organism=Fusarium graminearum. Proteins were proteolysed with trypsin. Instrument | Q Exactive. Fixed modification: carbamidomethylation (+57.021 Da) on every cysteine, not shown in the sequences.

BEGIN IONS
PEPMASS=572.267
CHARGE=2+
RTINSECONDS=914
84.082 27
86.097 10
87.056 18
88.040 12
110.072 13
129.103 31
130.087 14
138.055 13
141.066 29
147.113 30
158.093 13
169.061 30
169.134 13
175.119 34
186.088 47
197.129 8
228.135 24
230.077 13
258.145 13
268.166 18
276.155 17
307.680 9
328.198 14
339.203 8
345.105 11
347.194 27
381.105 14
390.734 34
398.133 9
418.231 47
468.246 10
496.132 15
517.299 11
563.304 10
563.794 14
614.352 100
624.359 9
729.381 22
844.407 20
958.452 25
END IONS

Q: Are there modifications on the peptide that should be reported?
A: No, none to report.

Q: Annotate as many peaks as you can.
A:
147.113,y1
276.155,y2
347.194,y3
418.231,y4
517.299,y5
614.352,y6
307.680,y6++
729.381,y7
844.407,y8
958.452,y9
186.088,b2
129.103,y1-H2O
130.087,y1-NH3
258.145,y2-H2O
169.061,b2-NH3
398.133,b4-NH3
158.093,a2
169.134,int. PV-CO
197.129,int. PV
230.077,int. ND
268.166,int. PVA
339.203,int. PVAA
345.105,int. NDD
468.246,int. PVAAE
84.082,K-NH3 immonium
87.056,N immonium
88.040,D immonium

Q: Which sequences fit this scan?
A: ANNDDPVAAEK
Assignment confidence: firm

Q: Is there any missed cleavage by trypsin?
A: The peptide contains none.

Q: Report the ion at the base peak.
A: Identity of m/z 614.352: y6 - the last 6 residues (PVAAEK), charge 1+.

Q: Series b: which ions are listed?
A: b2.

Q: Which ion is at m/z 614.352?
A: Ion y6 is the peak at m/z 614.352: the last 6 residues (PVAAEK), charge 1+.